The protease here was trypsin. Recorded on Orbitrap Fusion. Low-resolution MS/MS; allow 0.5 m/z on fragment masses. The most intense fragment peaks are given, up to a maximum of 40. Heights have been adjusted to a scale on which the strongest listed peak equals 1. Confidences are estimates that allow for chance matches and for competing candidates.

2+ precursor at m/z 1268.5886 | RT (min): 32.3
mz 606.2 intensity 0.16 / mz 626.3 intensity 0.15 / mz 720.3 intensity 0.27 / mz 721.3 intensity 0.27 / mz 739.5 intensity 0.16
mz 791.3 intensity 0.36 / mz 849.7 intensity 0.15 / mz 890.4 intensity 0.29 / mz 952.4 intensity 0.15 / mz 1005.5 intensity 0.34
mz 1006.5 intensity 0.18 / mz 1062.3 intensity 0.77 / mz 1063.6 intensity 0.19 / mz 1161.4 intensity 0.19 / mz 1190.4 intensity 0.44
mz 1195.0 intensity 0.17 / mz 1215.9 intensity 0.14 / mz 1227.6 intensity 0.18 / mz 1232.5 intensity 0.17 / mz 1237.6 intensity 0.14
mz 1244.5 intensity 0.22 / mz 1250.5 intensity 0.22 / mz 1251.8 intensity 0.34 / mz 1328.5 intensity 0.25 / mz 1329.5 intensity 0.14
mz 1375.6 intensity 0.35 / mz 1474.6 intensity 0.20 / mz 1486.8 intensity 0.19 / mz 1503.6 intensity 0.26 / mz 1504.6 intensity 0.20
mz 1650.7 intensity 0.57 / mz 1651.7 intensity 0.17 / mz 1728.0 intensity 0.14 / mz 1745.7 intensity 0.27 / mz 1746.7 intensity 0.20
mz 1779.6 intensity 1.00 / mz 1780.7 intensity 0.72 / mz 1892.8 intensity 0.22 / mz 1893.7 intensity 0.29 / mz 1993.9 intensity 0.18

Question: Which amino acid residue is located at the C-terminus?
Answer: The residue is lysine (K).

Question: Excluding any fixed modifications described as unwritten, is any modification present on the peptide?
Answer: No, there is none to report.

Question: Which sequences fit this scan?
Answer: EGENLTIEFQNAQGDVANADMAAK
Match confidence: 0.99

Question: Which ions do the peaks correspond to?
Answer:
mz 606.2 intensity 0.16 y6 / mz 626.3 intensity 0.15 b6-H2O / mz 720.3 intensity 0.27 y7 / mz 721.3 intensity 0.27 none / mz 739.5 intensity 0.16 none
mz 791.3 intensity 0.36 y8 / mz 849.7 intensity 0.15 none / mz 890.4 intensity 0.29 y9 / mz 952.4 intensity 0.15 none / mz 1005.5 intensity 0.34 y10
mz 1006.5 intensity 0.18 y10 13C / mz 1062.3 intensity 0.77 y11 / mz 1063.6 intensity 0.19 none / mz 1161.4 intensity 0.19 b10 / mz 1190.4 intensity 0.44 y12
mz 1195.0 intensity 0.17 y23-H2O(2+) / mz 1215.9 intensity 0.14 none / mz 1227.6 intensity 0.18 none / mz 1232.5 intensity 0.17 none / mz 1237.6 intensity 0.14 none
mz 1244.5 intensity 0.22 y13-NH3 / mz 1250.5 intensity 0.22 none / mz 1251.8 intensity 0.34 none / mz 1328.5 intensity 0.25 b12-H2O / mz 1329.5 intensity 0.14 none
mz 1375.6 intensity 0.35 y14 / mz 1474.6 intensity 0.20 b13 / mz 1486.8 intensity 0.19 none / mz 1503.6 intensity 0.26 y15 / mz 1504.6 intensity 0.20 y15 13C
mz 1650.7 intensity 0.57 y16 / mz 1651.7 intensity 0.17 y16 13C / mz 1728.0 intensity 0.14 none / mz 1745.7 intensity 0.27 b16 / mz 1746.7 intensity 0.20 b16 13C
mz 1779.6 intensity 1.00 y17 / mz 1780.7 intensity 0.72 y17 13C / mz 1892.8 intensity 0.22 y18 / mz 1893.7 intensity 0.29 y18 13C / mz 1993.9 intensity 0.18 y19

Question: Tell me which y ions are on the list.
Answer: y6, y7, y8, y9, y10, y11, y12, y14, y15, y16, y17, y18 and y19.

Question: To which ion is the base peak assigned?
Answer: m/z 1779.6 = y17; the last 17 residues (EFQNAQGDVANADMAAK), charge 1+.